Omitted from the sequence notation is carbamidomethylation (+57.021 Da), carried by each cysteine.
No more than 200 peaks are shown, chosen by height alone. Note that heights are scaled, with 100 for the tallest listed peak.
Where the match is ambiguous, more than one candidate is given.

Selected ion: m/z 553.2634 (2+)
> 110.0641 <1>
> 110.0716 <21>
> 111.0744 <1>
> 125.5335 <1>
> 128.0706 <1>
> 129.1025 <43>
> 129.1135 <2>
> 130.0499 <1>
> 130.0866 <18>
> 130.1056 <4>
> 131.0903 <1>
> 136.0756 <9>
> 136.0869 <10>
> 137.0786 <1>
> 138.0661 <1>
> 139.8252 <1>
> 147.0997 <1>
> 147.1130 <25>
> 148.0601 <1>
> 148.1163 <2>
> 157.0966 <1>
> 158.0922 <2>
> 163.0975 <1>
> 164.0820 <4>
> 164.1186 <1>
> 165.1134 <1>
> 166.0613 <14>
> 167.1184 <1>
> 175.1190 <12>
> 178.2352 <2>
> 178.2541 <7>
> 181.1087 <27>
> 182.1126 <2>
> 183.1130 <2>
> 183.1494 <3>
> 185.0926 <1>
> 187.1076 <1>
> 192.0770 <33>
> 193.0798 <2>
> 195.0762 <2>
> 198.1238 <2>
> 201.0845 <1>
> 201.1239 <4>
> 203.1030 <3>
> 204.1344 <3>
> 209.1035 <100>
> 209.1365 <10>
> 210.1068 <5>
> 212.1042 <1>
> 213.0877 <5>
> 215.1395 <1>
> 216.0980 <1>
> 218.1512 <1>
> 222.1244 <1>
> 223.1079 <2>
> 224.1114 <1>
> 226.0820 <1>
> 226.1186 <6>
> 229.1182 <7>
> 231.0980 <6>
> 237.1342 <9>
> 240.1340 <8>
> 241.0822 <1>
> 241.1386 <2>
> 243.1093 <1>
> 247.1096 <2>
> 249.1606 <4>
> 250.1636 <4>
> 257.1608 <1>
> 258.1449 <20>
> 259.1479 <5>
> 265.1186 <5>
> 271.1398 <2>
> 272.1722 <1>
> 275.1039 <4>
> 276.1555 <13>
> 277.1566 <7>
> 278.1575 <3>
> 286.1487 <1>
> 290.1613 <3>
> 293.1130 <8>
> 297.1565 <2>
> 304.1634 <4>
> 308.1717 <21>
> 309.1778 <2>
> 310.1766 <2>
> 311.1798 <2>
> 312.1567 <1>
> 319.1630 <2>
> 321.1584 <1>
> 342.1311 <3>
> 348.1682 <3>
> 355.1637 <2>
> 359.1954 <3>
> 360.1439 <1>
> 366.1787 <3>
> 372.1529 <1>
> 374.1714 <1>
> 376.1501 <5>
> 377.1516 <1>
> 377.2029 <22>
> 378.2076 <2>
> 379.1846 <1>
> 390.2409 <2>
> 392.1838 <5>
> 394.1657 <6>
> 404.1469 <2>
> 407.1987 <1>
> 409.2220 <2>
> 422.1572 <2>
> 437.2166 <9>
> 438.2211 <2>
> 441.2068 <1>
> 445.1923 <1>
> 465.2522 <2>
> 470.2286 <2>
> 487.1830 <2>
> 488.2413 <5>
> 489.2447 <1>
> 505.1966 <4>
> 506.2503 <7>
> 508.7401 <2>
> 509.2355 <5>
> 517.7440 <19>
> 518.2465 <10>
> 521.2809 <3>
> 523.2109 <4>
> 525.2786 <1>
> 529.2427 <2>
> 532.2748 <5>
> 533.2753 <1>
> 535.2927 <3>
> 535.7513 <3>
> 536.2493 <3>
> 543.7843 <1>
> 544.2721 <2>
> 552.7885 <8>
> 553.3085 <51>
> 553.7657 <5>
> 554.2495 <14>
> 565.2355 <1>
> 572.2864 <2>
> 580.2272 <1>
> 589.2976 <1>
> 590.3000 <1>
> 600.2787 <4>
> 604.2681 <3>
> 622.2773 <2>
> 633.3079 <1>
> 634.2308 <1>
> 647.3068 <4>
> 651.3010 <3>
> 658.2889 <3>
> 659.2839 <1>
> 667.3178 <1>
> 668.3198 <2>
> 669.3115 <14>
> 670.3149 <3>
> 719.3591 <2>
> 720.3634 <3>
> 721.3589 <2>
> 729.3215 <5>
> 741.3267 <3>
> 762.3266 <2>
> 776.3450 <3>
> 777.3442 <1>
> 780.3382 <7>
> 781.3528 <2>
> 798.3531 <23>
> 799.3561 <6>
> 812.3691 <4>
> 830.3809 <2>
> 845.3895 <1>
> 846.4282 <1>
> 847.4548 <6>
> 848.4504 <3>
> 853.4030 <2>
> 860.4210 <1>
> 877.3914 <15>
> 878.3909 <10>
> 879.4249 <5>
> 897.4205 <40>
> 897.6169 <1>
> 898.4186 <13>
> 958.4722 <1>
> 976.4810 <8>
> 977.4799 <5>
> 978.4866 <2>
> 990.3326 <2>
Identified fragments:
147.1130 → y1 +K
276.1555 → y2 +E
377.2029 → y3 +T
506.2503 → y4 +E
669.3115 → y5 +Y
798.3531 → y6 +E
897.4205 → y7 +V
517.7440 → y8++ +H
209.1035 → b2 +AH
308.1717 → b3 +V
437.2166 → b4 +E
600.2787 → b5 +Y
729.3215 → b6 +E
129.1025 → y1-H2O
130.0866 → y1-NH3
258.1449 → y2-H2O
359.1954 → y3-H2O
488.2413 → y4-H2O
651.3010 → y5-H2O
780.3382 → y6-H2O
508.7401 → y8-H2O++
509.2355 → y8-NH3++
290.1613 → b3-H2O
181.1087 → a2
409.2220 → a4
572.2864 → a5
201.1239 → int VE-CO
203.1030 → int ET-CO
213.0877 → int ET-H2O
229.1182 → int VE
231.0980 → int ET
237.1342 → int HV
265.1186 → int EY-CO
275.1039 → int EY-H2O
293.1130 → int EY
348.1682 → int HVE-H2O
366.1787 → int HVE
374.1714 → int VEY-H2O
392.1838 → int VEY
404.1469 → int EYE-H2O
422.1572 → int EYE
529.2427 → int HVEY
110.0716 → imm(H)
136.0756 → imm(Y)
111.0744 → imm(H) iso1
131.0903 → y1-NH3 iso1
137.0786 → imm(Y) iso1
148.1163 → y1 iso1
182.1126 → a2 iso1
210.1068 → b2 iso1
259.1479 → y2-H2O iso1
309.1778 → b3 iso1
378.2076 → y3 iso1
438.2211 → b4 iso1
489.2447 → y4-H2O iso1
518.2465 → y8++ iso1
670.3149 → y5 iso1
799.3561 → y6 iso1
898.4186 → y7 iso1
Match: AHVEYETEK
Match confidence: near certain, 99%
Modified residues: none
Formula: C48H72N12O18
Calculated mass: 1104.5088 Da
Precursor error: +3.2 ppm
Intensity explained: 57%
Backbone bonds with an ion: 8 of 8
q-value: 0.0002

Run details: The sample was sourced from Moorella thermoacetica ATCC 39073. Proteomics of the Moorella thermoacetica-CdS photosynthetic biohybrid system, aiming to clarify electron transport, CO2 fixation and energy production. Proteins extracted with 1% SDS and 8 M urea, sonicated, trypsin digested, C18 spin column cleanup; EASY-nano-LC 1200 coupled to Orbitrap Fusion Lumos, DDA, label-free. Proteins were digested with trypsin. Note that the data were acquired on Orbitrap Fusion Lumos with HCD fragmentation.